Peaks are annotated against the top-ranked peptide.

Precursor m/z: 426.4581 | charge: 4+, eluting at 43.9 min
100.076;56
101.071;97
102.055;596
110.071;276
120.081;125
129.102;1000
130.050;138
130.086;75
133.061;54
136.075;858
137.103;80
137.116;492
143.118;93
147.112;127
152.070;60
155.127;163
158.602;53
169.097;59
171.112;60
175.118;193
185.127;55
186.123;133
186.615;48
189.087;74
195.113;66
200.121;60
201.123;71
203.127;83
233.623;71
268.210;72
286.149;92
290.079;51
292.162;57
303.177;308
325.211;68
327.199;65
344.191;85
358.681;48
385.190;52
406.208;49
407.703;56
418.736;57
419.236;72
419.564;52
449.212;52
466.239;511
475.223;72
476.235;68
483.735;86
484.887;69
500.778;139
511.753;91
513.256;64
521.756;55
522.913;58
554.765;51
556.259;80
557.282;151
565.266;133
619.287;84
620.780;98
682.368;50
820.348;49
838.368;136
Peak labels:
  175.118 y1 +R
  303.177 y2 +Q
  466.239 y3 +Y
  233.623 y3++
  838.368 y6 +NEE
  483.735 y7++ +K
  565.266 y8++ +Y
  186.123 b2 +GK
  344.191 b4 +SA
  554.765 b10++
  619.287 b11++ +E
  286.149 y2-NH3
  449.212 y3-NH3
  820.348 y6-H2O
  475.223 y7-NH3++
  556.259 y8-H2O++
  620.780 y9-H2O++
  169.097 b2-NH3
  406.208 internal YKN
  101.071 immonium Q
  102.055 immonium E
  136.075 immonium Y
Proposed peptides:
* GKSATEYKNEEYQR, probability 0.99
Molecular formula: C72H111N21O27; Monoisotopic mass: 1701.7958 Da; Mass error: +4.4 ppm; Bonds covered: 9 of 13; Protein: YTH domain-containing protein 1 (YTHDC1, Q96MU7); Position in protein: 89-102; Protein's organism: Homo sapiens

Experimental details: Sample: Homo sapiens. Experimental condition: material: prostate tissue (FFPE radical prostatectomy); extract: whole cell protein extract, SAX fractionated; method: Super-SILAC spike-in reference, Q Exactive. Protease used: trypsin. Precursor fragmentation: HCD.